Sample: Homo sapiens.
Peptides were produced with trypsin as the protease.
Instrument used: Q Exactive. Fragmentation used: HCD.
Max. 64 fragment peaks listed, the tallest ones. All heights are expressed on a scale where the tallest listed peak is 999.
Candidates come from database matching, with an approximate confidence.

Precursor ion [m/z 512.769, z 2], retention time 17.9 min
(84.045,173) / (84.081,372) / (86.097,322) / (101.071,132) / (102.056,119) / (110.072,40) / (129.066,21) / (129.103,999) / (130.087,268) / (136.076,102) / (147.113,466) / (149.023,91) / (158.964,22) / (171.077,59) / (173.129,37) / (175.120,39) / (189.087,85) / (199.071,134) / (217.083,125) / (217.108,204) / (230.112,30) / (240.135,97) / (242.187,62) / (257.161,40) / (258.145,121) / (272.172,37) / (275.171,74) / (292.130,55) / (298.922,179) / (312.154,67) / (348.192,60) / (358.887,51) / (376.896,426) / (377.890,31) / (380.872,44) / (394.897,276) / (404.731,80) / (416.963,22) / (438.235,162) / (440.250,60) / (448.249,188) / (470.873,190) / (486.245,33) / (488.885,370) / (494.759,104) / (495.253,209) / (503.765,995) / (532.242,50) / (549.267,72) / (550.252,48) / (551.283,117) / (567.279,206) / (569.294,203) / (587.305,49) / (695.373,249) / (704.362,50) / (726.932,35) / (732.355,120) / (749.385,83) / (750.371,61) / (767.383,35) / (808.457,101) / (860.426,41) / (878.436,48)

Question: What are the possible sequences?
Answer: ESLKEYQK - confident

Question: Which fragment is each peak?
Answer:
mz,ion
84.045,imm(E-H2O)
84.081,imm(K-NH3)
86.097,imm(L/I)
101.071,imm(Q)
102.056,a1+
129.103,y1-H2O+
130.087,y1-NH3+
136.076,imm(Y)
147.113,y1+
189.087,a2+
199.071,b2-H2O+
217.083,b2+
242.187,internal-LK
257.161,y2-H2O+
258.145,y2-NH3+
275.171,y2+
292.130,internal-YQ
312.154,b3-H2O+
348.192,y5++
404.731,y6++
438.235,y3+
440.250,b4-H2O+
448.249,y7++
503.765,prec-H2O++
549.267,y4-H2O+
550.252,y4-NH3+
567.279,y4+
569.294,b5-H2O+
587.305,b5+
695.373,y5+
732.355,b6-H2O+
750.371,b6+
808.457,y6+
860.426,b7-H2O+
878.436,b7+

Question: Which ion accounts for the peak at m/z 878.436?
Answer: Ion: b7+. m/z: 878.436. Corresponds to the first 7 residues (ESLKEYQ), charge 1+.

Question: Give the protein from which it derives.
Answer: Nuclear pore complex protein Nup155 (NUP155, O75694), residues 899 to 906.

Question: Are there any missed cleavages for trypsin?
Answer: Missed sites: 1, after K4.